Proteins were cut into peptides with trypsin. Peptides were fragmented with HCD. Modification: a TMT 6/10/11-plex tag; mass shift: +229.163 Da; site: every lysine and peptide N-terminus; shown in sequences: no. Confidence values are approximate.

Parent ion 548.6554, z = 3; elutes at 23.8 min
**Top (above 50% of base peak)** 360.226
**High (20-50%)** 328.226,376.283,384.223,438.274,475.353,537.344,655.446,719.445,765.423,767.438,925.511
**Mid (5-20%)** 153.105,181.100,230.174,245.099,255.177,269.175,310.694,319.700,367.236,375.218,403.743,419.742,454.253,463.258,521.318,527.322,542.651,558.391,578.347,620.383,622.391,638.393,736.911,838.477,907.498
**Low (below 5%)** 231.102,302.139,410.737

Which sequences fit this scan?
HAVTEASPM[Oxidation]VK, probability 90%

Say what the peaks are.
y4²⁺ at 360.23 | y1 at 376.28 | y2 at 475.35 | b2 at 438.27 | b3 at 537.34 | y4 at 719.45 | y4-CH4SO at 655.45 | b7 at 925.51 | b5²⁺ at 384.22 | b5 at 767.44 | y4-CH4SO²⁺ at 328.23 | intact tag at 230.17 | y3-CH4SO at 558.39 | b1 at 367.24 | b6 at 838.48 | y3 at 622.39 | b4-H2O²⁺ at 310.69 | b6²⁺ at 419.74 | int(PM[Oxidation]) at 245.10 | prec-H2O³⁺ at 542.65 | b7-H2O at 907.50 | b5-H2O²⁺ at 375.22 | b4 at 638.39 | b7-H2O²⁺ at 454.25 | b4²⁺ at 319.70 | y5²⁺ at 403.74 | b4-H2O at 620.38 | b7²⁺ at 463.26 | prec-CH4SO³⁺ at 527.32 | b3²⁺ at 269.18 | int(TE) at 231.10 | int(TEA) at 302.14 | b6-H2O²⁺ at 410.74